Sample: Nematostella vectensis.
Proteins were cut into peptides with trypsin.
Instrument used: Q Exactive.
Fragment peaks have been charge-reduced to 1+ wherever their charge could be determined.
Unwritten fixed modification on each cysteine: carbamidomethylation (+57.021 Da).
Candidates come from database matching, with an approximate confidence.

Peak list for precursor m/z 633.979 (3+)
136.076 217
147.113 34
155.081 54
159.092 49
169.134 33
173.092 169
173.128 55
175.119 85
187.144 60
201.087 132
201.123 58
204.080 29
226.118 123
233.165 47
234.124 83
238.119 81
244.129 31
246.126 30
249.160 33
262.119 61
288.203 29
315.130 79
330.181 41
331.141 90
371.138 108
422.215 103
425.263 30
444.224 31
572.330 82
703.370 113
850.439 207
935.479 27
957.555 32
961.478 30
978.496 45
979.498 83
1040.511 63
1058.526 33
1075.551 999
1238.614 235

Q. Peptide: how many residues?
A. 15 amino acid residues.

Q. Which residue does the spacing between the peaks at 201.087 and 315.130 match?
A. gap=114.043; residue=asparagine (N); residue mass=114.043

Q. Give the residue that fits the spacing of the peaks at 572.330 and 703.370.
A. Difference 131.040, in line with methionine (M) (residue mass 131.040).

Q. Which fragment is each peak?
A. y8 1075.551, y9 1238.614, imm Y 136.076, y6 850.439, a2 173.092, b2 201.087, PQ internal 226.118, y5 703.370, y1 175.119, NF-CO internal 234.124, y4 572.330, b3 315.130, NF internal 262.119, SL internal 201.123, SL-CO internal 173.128, y7 978.496, y8-NH3 1058.526, y7-NH3 961.478, y3 425.263, y2 288.203

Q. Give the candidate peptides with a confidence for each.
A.
* AENFSLYPQFMFHLR, probability 99%

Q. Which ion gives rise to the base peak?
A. The signal at m/z 1075.551 corresponds to y8, namely the last 8 residues (PQFMFHLR), charge 1+.

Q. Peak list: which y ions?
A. y1, y2, y3, y4, y5, y6, y7, y8 and y9.

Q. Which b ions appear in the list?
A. b2 and b3.